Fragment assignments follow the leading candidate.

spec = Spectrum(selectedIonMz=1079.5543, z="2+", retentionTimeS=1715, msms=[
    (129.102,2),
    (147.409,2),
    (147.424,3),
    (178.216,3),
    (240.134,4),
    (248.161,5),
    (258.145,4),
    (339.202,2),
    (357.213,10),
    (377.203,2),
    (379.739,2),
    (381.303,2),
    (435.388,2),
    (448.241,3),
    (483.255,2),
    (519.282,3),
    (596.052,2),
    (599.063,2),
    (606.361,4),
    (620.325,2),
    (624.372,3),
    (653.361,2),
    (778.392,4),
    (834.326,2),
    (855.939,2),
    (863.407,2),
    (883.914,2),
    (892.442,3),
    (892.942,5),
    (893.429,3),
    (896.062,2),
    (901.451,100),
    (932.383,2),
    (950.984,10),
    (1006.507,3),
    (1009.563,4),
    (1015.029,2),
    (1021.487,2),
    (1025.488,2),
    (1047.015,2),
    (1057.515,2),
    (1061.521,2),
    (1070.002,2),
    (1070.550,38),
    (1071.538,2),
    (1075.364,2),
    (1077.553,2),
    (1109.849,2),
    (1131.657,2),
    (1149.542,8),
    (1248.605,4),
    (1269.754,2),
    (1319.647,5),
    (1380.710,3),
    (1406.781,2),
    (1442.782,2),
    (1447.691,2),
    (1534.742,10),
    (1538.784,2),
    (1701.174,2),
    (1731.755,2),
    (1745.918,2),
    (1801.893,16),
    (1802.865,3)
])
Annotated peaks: {"y1-H2O": 129.102, "b2-H2O": 240.134, "y2": 248.161, "b2": 258.145, "b3-H2O": 339.202, "b3": 357.213, "y3": 377.203, "y4": 448.241, "PGISQ internal": 483.255, "y5": 519.282, "b6-H2O": 606.361, "y6": 620.325, "b6": 624.372, "y8": 778.392, "b17²⁺": 855.939, "y18-H2O²⁺": 892.442, "y18-NH3²⁺": 892.942, "y9": 893.429, "y18²⁺": 901.451, "y19²⁺": 950.984, "b20²⁺": 1006.507, "b10": 1009.563, "y20²⁺": 1015.029, "y10": 1021.487, "prec-H2O²⁺": 1070.550, "y11": 1149.542, "y12": 1248.605, "y13": 1319.647, "b13": 1380.710, "y14": 1447.691, "y15": 1534.742, "b15": 1538.784, "y18": 1801.893}
Possible peptides: {"EKVPGISQAVQQDSATAAETK": 0.99}
Monoisotopic mass: 2157.0913 Da | Error: +1.3 ppm | Intensity explained: 81% | Backbone bonds with an ion: 17 of 20 | Measured neutral mass: 2157.094 Da

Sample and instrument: Sample details: run type: standard. The peptide ions were fragmented by HCD. Sample: chemically synthesised peptides.